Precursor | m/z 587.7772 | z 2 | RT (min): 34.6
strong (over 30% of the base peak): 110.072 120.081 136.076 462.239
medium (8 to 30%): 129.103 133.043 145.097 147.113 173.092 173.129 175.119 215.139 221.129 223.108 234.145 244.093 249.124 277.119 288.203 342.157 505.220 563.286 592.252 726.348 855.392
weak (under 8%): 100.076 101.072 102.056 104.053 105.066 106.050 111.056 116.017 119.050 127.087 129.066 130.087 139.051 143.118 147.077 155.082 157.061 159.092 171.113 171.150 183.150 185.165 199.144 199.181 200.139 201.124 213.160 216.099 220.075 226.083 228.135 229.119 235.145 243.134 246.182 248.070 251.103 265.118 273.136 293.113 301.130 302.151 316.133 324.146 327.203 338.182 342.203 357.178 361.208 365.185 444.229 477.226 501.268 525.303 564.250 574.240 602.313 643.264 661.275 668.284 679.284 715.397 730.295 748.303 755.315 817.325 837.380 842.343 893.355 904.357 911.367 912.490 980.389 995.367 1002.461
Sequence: ATFEYTPMSK, very high, 99%
Formula: C53H79N11O17S
Precursor error: +1.9 ppm
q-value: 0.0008
Ions assigned: 136.076: Y immonium, 120.081: F immonium, 462.239: y4, 129.103: y1-H2O, 726.348: y6, 145.097: a2, 147.113: y1, 855.392: y7, 234.145: y2, 173.092: b2, 563.286: y5, 102.056: E immonium, 130.087: y1-NH3, 302.151: b3-H2O, 1002.461: y8, 837.380: y7-H2O, 155.082: b2-H2O, 365.185: y3, 104.053: M immonium, 316.133: internal-PMS, 444.229: y4-H2O

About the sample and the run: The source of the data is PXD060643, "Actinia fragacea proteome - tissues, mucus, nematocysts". The sample was sourced from Actinia fragacea. Sample details: extract: SDT buffer protein extract, trypsin digest. Proteins were proteolysed with trypsin. Instrument used: Q Exactive HF. Fragmentation used: HCD.